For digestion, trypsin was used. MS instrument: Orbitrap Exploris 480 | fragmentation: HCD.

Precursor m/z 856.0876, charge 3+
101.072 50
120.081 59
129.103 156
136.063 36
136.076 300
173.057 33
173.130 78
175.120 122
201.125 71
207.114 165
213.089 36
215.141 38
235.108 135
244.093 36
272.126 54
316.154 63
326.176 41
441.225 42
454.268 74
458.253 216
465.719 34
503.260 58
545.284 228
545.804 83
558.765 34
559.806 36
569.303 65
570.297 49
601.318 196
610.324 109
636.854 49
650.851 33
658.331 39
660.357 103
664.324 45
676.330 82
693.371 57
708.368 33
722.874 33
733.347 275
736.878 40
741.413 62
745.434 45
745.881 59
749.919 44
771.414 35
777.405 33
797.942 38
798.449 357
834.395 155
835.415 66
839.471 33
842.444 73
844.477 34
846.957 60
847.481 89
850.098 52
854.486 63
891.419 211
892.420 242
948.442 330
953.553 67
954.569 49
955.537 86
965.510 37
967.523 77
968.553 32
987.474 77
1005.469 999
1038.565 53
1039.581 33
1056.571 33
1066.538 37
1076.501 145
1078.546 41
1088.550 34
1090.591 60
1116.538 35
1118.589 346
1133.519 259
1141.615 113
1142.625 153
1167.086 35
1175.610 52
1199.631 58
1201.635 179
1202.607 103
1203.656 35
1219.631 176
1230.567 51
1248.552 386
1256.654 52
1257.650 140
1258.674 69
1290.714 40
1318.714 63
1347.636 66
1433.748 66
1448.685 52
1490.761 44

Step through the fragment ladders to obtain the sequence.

The precursor, m/z 856.0876 with charge state 3+, has neutral mass 2565.241 Da.

y series from the C-terminal end, starting value H2O + H+ (19.018):
y1 175.120: +156.102 = R
y3 458.253: +283.133 = a gap consistent with P + W
y4 545.284: +87.031 = S
y5 676.330: +131.046 = M
y6 733.347: +57.017 = G
y7 834.395: +101.048 = T
y8 891.419: +57.024 = G
y9 948.442: +57.023 = G
y10 1005.469: +57.027 = G
y11 1076.501: +71.032 = A
y12 1133.519: +57.018 = G
y13 1248.552: +115.033 = D
y14 1347.636: +99.084 = V
y15 1448.685: +101.049 = T
Last y ion to whole peptide (MH+): 1117.56 = residues not identified by this step

b fragments, read from the N-terminus, starting with one proton (1.007):
b2 235.108: +234.101 = a gap consistent with A + Y, or F + S, or H + P
b 777.405: +542.297 = residues not identified by this step
b 892.420: +115.015 = D
b 1118.589: +226.169 = maybe L/I + L/I
b 1219.631: +101.042 = T
b 1318.714: +99.083 = V
b 1433.748: +115.034 = D
b 1490.761: +57.013 = G

Result: (234.101 Da)(542.297 Da)D(226.169 Da)TVDGAGGGTGMS(283.133 Da)R, incomplete where a mass is shown.

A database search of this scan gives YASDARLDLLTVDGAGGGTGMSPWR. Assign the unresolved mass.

Gap 234.101 -> YA (234.100)
Gap 542.297 -> SDARL (542.281)
Gap 226.169 -> LL (226.168)
Gap 283.133 -> PW (283.132)
The peptide's calculated mass is 2565.228 Da.

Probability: 0.99
Identified fragments:
136.076 imm Y
173.057 int(DG)
173.130 int(TV-CO)
175.120 y1
201.125 int(TV)
207.114 a2
215.141 int(LT)
235.108 b2
244.093 int(DGA)
272.126 int(VDG)
316.154 int(TVD)
441.225 y3-NH3
458.253 y3
465.719 y9-H2O²⁺
503.260 b9²⁺
545.284 y4
559.806 b10²⁺
601.318 b11-H2O²⁺
610.324 b11²⁺
650.851 b12-H2O²⁺
676.330 y5
708.368 b13-H2O²⁺
733.347 y6
736.878 b14-H2O²⁺
745.881 b14²⁺
777.405 b7
834.395 y7
850.098 parent-H2O³⁺
891.419 y8
892.420 b8
948.442 y9
987.474 b9-H2O
1005.469 y10
1076.501 y11
1090.591 a10
1118.589 b10
1133.519 y12
1201.635 b11-H2O
1202.607 b11-NH3
1219.631 b11
1248.552 y13
1290.714 a12
1318.714 b12
1347.636 y14
1433.748 b13
1448.685 y15
1490.761 b14